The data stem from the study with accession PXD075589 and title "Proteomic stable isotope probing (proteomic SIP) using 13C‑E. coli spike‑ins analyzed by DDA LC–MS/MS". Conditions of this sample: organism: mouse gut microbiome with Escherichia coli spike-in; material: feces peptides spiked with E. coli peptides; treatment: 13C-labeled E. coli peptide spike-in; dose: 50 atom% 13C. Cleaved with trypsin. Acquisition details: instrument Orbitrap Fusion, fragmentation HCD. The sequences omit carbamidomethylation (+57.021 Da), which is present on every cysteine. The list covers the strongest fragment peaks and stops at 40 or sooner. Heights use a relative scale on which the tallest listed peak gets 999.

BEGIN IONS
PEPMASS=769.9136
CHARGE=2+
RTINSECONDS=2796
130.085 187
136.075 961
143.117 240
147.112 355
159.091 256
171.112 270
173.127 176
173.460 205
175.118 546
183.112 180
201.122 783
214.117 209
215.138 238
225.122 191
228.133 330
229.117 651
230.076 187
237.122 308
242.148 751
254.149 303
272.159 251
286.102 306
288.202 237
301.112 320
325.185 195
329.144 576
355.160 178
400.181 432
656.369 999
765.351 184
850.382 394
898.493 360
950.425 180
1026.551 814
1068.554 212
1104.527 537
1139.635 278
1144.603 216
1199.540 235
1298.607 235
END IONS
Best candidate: VNDAIQEIPAAELR, confident
Mods: none | Precursor error: +1.7 ppm | Share of listed intensity explained: 33% | Backbone bonds with an ion: 8 of 13 | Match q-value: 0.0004 | Observed mass: 1537.813 Da
Fragment annotation: 175.118 y1, 214.117 b2, 288.202 y2, 301.112 int NDA, 329.144 b3, 400.181 b4, 656.369 y6, 898.493 y8, 1026.551 y9, 1139.635 y10